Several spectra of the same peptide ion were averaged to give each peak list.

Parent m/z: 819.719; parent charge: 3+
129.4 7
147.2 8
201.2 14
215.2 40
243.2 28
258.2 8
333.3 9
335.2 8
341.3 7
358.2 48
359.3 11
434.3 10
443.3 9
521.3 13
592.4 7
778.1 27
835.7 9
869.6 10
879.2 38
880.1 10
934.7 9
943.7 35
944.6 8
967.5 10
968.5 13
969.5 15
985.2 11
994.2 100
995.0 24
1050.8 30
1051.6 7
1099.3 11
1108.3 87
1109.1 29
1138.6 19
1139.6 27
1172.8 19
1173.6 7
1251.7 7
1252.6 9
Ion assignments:
ion	m/z
y1	147.2
a2	215.2
b2	243.2
y2-H2O	258.2
y3	333.3
b3-NH3	341.3
b3	358.2
b3 13C	359.3
y4	434.3
a4	443.3
y5	521.3
y6	592.4
y13^2	778.1
y14^2	835.7
y8	869.6
y15^2	879.2
y16-H2O^2	934.7
y16^2	943.7
y17-H2O^2	985.2
y17^2	994.2
y18^2	1050.8
y19^2	1108.3
y20^2	1172.8
Rank 1: LEDITESDWTRLENYASTGEK
Confidence: 0.99
Modifications: none; Order not shown by the fragments: W9-E13, N14-Y15, G19-E20

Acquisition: Source species: Zea mays. Fragmentation: HCD. Expect fragment mass errors of up to 0.5 m/z.